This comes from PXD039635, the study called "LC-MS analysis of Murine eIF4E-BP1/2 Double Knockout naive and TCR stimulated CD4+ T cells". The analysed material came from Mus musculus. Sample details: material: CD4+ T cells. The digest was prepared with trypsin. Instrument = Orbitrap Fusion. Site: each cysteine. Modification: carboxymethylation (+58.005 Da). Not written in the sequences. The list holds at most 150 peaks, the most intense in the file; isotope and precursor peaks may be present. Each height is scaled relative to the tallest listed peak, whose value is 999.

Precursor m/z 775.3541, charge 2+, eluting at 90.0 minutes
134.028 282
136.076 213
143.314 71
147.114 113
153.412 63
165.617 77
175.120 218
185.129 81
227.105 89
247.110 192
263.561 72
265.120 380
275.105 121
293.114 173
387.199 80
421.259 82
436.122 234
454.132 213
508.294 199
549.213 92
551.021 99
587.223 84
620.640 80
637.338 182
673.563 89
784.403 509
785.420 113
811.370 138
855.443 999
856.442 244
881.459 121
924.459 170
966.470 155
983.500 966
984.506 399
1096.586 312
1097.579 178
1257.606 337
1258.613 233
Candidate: EYCIQAFESFVR (prob. 0.99)
PTMs: only the fixed ones
Molecular formula: C70H100N16O22S
Monoisotopic mass: 1548.6919 Da
Intensity explained: 76%
Backbone bonds with an ion: 9 of 11
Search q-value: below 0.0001
Source protein: Cullin-associated NEDD8-dissociated protein 1 (Cand1, Q6ZQ38)
Residues: 273-284
Organism: Mus musculus
Neutral mass: 1548.694 Da
Interpreted peaks: 175.12 y1 +R, 421.26 y3 +FV, 508.29 y4 +S, 637.34 y5 +E, 784.40 y6 +F, 855.44 y7 +A, 983.50 y8 +Q, 1096.59 y9 +I, 1257.61 y10 +C, 293.11 b2 +EY, 454.13 b3 +C, 966.47 y8-NH3, 275.11 b2-H2O, 436.12 b3-H2O, 549.21 b4-H2O, 265.12 a2, 136.08 imm. Y, 856.44 y7 isotope, 984.51 y8 isotope, 1097.58 y9 isotope, 1258.61 y10 isotope